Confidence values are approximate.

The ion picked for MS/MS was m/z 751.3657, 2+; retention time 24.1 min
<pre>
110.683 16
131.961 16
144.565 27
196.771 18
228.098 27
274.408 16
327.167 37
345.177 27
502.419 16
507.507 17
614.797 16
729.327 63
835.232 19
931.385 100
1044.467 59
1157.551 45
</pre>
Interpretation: GTSVILSDHSNSER
Estimated confidence: 90%
Modified residues: none | Molecular formula: C60H100N20O25 | Calculated mass: 1500.7168 Da | Intensity explained: 69% | Cleavages seen: 4 of 13 | From protein: NIF3-like protein 1 (nif3l1, A0A8C4DXX1) | Position in protein: 387-400 | Precursor neutral mass: 1500.717 Da | Order not fixed by the main ion series: G1-V4, S7-D8, H9-R14
Fragment assignments: y8+ = 931.385, y6+ = 729.327, y9+ = 1044.467, y10+ = 1157.551, b4-H2O+ = 327.167, b4+ = 345.177, b3-H2O+ = 228.098

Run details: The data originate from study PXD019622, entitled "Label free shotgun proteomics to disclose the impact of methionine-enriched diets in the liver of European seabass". The sample is from Dicentrarchus labrax. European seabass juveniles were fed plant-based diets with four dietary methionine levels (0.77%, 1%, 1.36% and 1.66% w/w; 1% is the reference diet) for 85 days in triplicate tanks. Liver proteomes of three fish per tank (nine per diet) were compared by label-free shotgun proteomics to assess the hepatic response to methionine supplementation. Sample details: material: liver; time: 85 days of feeding. The enzyme used for digestion was trypsin. MS used: Q Exactive.